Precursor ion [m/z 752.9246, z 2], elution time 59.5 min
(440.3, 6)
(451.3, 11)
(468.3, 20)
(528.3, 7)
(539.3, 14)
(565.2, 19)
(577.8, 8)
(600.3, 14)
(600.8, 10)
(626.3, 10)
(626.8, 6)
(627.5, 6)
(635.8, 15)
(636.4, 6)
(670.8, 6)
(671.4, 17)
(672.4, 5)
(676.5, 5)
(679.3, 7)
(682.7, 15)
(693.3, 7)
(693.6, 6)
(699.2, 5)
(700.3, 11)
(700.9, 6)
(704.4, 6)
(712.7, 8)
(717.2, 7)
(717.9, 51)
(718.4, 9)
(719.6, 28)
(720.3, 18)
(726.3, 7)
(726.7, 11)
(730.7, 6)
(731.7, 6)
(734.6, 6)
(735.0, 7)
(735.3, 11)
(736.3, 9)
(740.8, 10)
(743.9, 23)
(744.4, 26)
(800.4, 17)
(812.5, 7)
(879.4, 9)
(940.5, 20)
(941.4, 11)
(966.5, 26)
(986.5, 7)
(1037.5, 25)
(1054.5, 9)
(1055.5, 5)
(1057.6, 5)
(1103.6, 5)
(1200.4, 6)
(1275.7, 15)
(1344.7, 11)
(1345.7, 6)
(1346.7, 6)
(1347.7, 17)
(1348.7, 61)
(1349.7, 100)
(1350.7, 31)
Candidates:
* [+304.2071]-YASWQNK[+304.2071] - 0.99
PTMs: a TMTpro tag on the N-terminus and a TMTpro tag on K7; Chemical formula: C57[13C]14H107N13[15N]4O18; Precursor mass error: +1.0 ppm; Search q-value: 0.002; Protein match: Luciferase-like domain-containing protein (KY5_5762c, A0A291QG57); Position in protein: 248-254; Observed mass: 1503.835 Da; Peptide ends: one end was not made by the enzyme; Stretches of unproven order: none
What each peak is: {"451.3": "y1", "468.3": "b1", "539.3": "b2", "565.2": "y2", "626.3": "b3", "676.5": "y3-NH3", "693.3": "y3", "743.9": "prec-H2O++", "812.5": "b4", "879.4": "y4", "940.5": "b5", "941.4": "b5 isotope", "966.5": "y5", "1037.5": "y6 or b6-NH3", "1054.5": "b6", "1055.5": "b6 isotope"}

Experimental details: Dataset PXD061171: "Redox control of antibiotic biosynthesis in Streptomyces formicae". In terms of species, the sample is from Streptomyces formicae. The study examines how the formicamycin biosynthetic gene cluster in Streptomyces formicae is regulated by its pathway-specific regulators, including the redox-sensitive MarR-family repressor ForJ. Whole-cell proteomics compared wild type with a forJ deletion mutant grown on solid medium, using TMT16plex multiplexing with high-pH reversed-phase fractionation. Experimental condition: material: whole-cell biomass; medium: SFM agar; time: 5 days growth. Digestion protease: trypsin. Acquired on Orbitrap Eclipse with CID. Fragment m/z values are accurate only to about 0.5.